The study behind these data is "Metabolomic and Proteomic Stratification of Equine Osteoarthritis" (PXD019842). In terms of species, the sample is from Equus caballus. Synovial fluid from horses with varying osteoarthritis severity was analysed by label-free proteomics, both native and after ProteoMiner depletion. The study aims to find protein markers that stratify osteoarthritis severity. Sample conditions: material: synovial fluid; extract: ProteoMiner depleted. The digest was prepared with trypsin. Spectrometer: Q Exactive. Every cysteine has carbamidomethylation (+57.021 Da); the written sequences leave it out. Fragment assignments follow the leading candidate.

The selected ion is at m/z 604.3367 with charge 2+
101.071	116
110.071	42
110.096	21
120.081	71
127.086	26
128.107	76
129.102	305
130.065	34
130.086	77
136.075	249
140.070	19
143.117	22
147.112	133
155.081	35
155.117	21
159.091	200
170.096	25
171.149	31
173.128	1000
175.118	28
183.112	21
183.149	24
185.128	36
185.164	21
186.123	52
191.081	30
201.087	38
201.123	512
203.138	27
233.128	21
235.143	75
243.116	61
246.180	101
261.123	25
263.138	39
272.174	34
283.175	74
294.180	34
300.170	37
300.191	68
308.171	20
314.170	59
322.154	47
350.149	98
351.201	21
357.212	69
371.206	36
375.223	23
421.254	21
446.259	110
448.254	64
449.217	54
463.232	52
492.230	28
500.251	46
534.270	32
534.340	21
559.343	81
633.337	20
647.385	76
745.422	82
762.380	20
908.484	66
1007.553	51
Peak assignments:
129.102 y1-H2O
130.086 y1-NH3
136.075 Y immonium
147.112 y1
159.091 W immonium
173.128 a2
183.112 b2-H2O
185.128 int LA
201.087 int AE
201.123 b2
235.143 int VY-CO
246.180 y2
263.138 int VY
272.174 int WL-CO
300.170 int WL
300.191 b3
314.170 int LAE
322.154 int YW-CO
350.149 int YW
357.212 y3-H2O
371.206 int WLA
375.223 y3
446.259 y4
449.217 int VYW
463.232 int YWL
500.251 int WLAE
534.270 int YWLA
559.343 y5
745.422 y6
908.484 y7
1007.553 y8
Best hit: TVVYWLAEVK
Probability: 99%
Chemical formula: C59H90N12O15 | Error: -5.0 ppm | Matched intensity: 76% | Organism: Equus caballus